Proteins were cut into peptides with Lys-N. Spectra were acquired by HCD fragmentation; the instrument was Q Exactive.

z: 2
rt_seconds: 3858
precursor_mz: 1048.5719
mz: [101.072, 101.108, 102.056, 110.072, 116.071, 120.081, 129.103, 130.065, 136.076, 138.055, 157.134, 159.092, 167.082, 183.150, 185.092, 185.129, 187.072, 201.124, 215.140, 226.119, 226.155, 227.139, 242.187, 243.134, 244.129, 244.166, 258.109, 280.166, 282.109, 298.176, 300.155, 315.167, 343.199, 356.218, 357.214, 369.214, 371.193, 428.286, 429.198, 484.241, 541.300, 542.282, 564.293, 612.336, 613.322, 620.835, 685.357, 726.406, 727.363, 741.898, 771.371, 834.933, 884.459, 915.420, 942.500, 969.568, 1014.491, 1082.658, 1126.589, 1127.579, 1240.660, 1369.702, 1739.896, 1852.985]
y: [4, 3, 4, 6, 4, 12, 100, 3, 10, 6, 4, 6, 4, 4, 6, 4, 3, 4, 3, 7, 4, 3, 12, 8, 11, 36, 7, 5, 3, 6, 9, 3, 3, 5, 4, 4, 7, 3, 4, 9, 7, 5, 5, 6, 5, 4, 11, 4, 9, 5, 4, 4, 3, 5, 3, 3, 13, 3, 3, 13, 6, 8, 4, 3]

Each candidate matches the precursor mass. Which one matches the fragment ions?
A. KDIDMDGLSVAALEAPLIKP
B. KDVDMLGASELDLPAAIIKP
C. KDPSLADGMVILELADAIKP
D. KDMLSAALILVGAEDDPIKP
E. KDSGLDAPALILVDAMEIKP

KDPSLADGMVILELADAIKP, choice C. Series b and y, matched ions: 6 for A, 6 for B, 21 for C, 5 for D and 6 for E.

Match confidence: 0.99
Peak labels:
* 244.166 = y2
* 1127.579 = b11
* 1014.491 = b10
* 685.357 = b13^2
* 244.129 = b2
* 484.241 = internal-PSLAD
* 300.155 = internal-LAD
* 727.363 = b7
* 1369.702 = b13
* 541.300 = b5
* 258.109 = internal-ADA
* 226.119 = b2-18
* 371.193 = internal-LADA
* 612.336 = b6
* 1240.660 = b12
* 298.176 = internal-PSL
* 280.166 = internal-PSL-18
* 356.218 = internal-ILE
* 915.420 = b9
* 741.898 = b14^2
* 564.293 = b11^2
* 620.835 = b12^2
* 102.056 = E immonium
* 834.933 = b16^2
* 429.198 = internal-ELAD
* 116.071 = y1
* 369.214 = internal-PSLA
* 226.155 = y2-18
* 1739.896 = b17
* 227.139 = y2-17
* 101.108 = a1
* 969.568 = y9
* 428.286 = y4
* 1082.658 = y10
* 1852.985 = b18